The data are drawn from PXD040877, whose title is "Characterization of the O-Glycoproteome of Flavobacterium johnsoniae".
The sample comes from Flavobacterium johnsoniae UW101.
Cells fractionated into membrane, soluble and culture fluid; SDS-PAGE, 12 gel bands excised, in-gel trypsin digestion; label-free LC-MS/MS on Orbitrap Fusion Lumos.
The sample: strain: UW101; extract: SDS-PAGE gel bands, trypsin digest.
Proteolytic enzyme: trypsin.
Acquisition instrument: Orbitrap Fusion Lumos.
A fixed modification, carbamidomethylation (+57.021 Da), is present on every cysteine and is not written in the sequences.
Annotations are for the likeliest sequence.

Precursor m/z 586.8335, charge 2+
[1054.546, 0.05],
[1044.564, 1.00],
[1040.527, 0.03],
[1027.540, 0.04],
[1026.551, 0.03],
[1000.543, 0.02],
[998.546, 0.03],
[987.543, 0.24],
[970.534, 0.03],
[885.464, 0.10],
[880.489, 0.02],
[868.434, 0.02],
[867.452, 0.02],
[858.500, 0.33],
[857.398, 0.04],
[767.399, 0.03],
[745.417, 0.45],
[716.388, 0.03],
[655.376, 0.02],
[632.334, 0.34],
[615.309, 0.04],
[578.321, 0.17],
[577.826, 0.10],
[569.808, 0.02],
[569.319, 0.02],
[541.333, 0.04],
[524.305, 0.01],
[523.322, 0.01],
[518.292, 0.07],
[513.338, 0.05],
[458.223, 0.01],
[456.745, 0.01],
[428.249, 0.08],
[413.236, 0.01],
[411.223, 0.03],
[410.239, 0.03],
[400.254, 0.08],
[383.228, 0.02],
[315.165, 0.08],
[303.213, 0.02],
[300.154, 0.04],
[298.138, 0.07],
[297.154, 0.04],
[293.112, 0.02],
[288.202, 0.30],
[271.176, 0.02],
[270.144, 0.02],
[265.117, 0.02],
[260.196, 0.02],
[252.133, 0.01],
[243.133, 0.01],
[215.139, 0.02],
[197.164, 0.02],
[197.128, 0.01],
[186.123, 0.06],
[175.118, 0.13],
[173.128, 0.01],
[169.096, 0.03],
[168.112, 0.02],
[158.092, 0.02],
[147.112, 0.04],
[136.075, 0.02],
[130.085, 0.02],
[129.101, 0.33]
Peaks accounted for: 175.118: y1 +R | 288.202: y2 +L | 518.292: y4 +TE | 632.334: y5 +N | 745.417: y6 +L | 858.500: y7 +L | 987.543: y8 +E | 1044.564: y9 +G | 186.123: b2 +KG | 315.165: b3 +E | 428.249: b4 +L | 541.333: b5 +L | 655.376: b6 +N | 885.464: b8 +TE | 998.546: b9 +L | 158.092: y1-NH3 | 615.309: y5-NH3 | 1026.551: y9-H2O | 1027.540: y9-NH3 | 168.112: b2-H2O | 169.096: b2-NH3 | 297.154: b3-H2O | 298.138: b3-NH3 | 410.239: b4-H2O | 411.223: b4-NH3 | 523.322: b5-H2O | 524.305: b5-NH3 | 867.452: b8-H2O | 868.434: b8-NH3 | 400.254: a4 | 513.338: a5 | 577.826: parent-H2O++ | 578.321: parent-NH3++ | 215.139: internal-EL-CO | 243.133: internal-EL | 300.154: internal-GEL | 413.236: internal-GELL | 458.223: internal-LNTE
Proposed peptide: KGELLNTELR (prob. 0.99)
Modified residues: none
Cleavages seen: 8 of 9
Protein match: DUF6377 domain-containing protein (Fjoh_4332, A5FBS1)
Residues: 470-479
Protein's organism: Flavobacterium johnsoniae
Neutral mass: 1171.652 Da